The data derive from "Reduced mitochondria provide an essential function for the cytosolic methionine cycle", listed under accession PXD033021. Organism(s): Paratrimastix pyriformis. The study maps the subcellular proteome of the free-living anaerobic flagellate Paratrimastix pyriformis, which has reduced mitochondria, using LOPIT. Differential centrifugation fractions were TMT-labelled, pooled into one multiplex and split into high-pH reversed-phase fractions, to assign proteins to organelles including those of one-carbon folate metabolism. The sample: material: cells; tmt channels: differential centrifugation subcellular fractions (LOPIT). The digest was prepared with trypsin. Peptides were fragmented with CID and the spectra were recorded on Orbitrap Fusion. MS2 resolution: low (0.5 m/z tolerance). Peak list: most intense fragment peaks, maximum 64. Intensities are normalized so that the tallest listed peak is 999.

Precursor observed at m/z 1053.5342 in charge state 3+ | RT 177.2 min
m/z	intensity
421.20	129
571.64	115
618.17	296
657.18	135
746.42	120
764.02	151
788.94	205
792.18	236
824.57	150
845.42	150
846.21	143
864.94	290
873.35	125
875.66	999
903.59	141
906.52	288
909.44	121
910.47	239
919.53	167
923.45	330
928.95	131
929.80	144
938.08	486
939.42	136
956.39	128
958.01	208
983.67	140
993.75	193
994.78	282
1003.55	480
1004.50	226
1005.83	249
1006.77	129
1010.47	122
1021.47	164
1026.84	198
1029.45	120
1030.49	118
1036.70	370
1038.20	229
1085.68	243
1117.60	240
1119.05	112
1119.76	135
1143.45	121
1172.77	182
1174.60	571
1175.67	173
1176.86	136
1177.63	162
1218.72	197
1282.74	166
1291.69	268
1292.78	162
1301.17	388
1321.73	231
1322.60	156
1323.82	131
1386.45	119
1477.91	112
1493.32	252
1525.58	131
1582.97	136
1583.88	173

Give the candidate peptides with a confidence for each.
[TMT6plex]-SMGISGLPFVGSDVGGFFGNPNEELFVR, probability 0.99

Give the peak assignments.
y3+ (421.20); b14++ (788.94); y14++ (792.18); b7+ (875.66); y7+ (906.52); b17-H2O++ (910.47); b17++ (919.53); y8+ (1003.55); y8+ 13C (1004.50); b19++ (1021.47); y9+ (1117.60); b9+ (1119.76); y10+ (1174.60); y10+ 13C (1175.67); b10+ (1218.72); y11+ (1321.73); y11+ 13C (1322.60); b13+ (1477.91)

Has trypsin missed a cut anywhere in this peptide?
The peptide contains none.